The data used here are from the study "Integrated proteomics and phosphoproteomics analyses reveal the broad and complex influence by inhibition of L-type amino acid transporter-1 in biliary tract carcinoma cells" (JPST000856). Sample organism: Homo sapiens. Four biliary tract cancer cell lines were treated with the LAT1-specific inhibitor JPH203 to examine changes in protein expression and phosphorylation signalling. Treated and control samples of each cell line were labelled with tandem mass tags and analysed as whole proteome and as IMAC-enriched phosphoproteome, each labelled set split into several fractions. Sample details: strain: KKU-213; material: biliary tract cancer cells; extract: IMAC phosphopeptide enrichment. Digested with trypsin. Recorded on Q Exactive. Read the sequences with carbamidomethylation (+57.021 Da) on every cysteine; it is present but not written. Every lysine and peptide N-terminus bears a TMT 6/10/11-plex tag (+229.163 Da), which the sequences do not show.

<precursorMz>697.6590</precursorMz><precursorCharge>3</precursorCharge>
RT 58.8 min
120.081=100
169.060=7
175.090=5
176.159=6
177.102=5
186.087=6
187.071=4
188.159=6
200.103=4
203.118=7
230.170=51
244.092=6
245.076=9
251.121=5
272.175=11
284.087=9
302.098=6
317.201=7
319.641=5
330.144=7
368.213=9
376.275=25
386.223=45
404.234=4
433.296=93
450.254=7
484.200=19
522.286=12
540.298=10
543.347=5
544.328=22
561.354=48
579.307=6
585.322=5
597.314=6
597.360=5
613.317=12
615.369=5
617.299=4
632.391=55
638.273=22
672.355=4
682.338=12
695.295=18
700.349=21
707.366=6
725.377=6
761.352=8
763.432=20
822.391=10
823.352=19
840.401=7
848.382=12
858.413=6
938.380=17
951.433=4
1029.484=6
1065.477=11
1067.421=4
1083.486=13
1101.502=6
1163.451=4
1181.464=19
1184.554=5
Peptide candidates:
1) SS[Phospho]PGGQDEGGFMAQGK (secure)
Modifications: phosphorylation on S2; Mass error: +0.3 ppm; Share of listed intensity explained: 75%; Bonds covered: 13 of 15; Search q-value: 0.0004; From protein: Paxillin (PXN, P49023); Species: Homo sapiens
Assignments: 120.08 -> imm F, 169.06 -> int(EG-H2O), 186.09 -> int(GQ), 187.07 -> int(EG), 200.10 -> int(AQ), 230.17 -> tag ion, 244.09 -> int(QD), 245.08 -> int(DE), 284.09 -> int(DEG-H2O), 302.10 -> int(DEG), 317.20 -> b1, 376.28 -> y1, 386.22 -> b2-H3PO4, 433.30 -> y2, 484.20 -> b2, 540.30 -> b4-H3PO4, 543.35 -> y3-H2O, 544.33 -> y3-NH3, 561.35 -> y3, 597.31 -> b5-H3PO4, 615.37 -> y4-NH3, 632.39 -> y4, 638.27 -> b4, 695.30 -> b5, 725.38 -> b6-H3PO4, 763.43 -> y5, 823.35 -> b6, 840.40 -> b7-H3PO4, 938.38 -> b7, 1067.42 -> b8, 1083.49 -> b10-H3PO4, 1163.45 -> b10-H2O, 1181.46 -> b10